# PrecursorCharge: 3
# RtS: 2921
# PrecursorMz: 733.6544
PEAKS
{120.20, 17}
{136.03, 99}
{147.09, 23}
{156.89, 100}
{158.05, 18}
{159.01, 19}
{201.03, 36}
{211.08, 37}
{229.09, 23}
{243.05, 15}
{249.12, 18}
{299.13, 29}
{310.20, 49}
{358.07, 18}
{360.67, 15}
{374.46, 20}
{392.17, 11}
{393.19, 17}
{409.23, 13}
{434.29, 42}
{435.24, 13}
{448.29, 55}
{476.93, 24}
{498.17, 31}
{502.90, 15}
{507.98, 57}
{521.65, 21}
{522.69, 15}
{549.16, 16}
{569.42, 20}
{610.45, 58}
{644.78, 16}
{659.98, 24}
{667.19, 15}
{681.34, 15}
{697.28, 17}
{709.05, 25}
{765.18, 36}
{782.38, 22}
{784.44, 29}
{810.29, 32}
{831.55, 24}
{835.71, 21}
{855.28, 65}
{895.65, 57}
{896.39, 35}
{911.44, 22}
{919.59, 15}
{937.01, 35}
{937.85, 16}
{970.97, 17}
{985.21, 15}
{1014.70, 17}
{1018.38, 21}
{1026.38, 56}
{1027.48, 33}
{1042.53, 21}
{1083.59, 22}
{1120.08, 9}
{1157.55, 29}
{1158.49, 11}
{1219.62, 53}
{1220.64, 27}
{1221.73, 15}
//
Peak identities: 147.09 -> y1 +K, 310.20 -> y2 +Y, 409.23 -> y3 +V, 667.19 -> y5 +EE, 782.38 -> y6 +D, 911.44 -> y7 +E, 1026.38 -> y8 +D, 1157.55 -> y9 +M, 937.01 -> y15²⁺, 448.29 -> b7²⁺, 1042.53 -> b8 +F, 521.65 -> b8²⁺, 644.78 -> b10²⁺ +MD, 831.55 -> b13²⁺ +EDE, 299.13 -> a2, 895.65 -> b7 or b14²⁺, 120.20 -> imm. F, 136.03 -> imm. Y, 1027.48 -> y8 isotope, 1158.49 -> y9 isotope
Top candidate: YYHRGAFFMDEDEEVYK
Conf.: 0.99
Modifications: none | Matched intensity: 36% | Species: Mus musculus | Observed mass: 2197.941 Da | Order taken from the database: H3-F7

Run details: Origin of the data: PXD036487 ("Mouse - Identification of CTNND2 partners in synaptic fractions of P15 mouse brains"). Sample: Mus musculus. Conditions of this sample: strain: Swiss; material: brain synaptic membrane fraction; time: postnatal day 15. Enzyme: trypsin. The peptide ions were fragmented by HCD; the mass spectrometer was Orbitrap Fusion. Fragment m/z values are accurate only to about 0.5.